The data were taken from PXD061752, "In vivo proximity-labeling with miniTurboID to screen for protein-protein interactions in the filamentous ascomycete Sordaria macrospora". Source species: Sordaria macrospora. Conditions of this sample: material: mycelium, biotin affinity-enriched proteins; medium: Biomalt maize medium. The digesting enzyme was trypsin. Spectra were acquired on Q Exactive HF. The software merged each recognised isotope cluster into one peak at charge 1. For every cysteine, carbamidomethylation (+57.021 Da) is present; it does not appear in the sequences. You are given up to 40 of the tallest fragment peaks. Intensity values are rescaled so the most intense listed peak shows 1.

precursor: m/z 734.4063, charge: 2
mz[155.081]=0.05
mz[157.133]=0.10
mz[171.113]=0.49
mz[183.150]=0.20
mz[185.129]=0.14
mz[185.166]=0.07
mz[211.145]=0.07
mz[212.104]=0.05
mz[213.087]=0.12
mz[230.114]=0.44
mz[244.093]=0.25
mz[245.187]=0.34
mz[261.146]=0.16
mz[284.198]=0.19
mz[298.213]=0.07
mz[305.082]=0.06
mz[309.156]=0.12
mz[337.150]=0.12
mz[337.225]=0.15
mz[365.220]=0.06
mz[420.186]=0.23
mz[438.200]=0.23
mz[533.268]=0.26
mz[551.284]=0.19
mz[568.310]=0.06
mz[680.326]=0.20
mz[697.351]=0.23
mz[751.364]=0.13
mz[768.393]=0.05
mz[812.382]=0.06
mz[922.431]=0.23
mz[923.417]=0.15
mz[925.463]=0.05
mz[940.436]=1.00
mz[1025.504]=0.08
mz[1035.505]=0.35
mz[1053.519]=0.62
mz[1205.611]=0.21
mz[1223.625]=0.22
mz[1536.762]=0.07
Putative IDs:
#1 QPGATLEAGDILGIL, strong
Elemental formula: C65H110N16O22; Matched intensity: 74%; Bonds covered: 6 of 14; Taxon: Sordaria macrospora; Neutral mass: 1466.798 Da; Specificity: one end was not made by the enzyme; Order taken from the database: Q1-L6, G9-D10, L12-G13
Explained peaks: int PG 155.081; int LG 171.113; int GAT-H2O 212.104; int GAT 230.114; int AGD 244.093; y2 245.187; y3-H2O 284.198; b4-NH3 337.150; b5-NH3 438.200; b6-NH3 551.284; b6 568.310; b7-NH3 680.326; b7 697.351; b8-NH3 751.364; b8 768.393; b10-H2O 922.431; b10-NH3 923.417; b10 940.436; b11-H2O 1035.505; b11 1053.519; b13-H2O 1205.611; b13 1223.625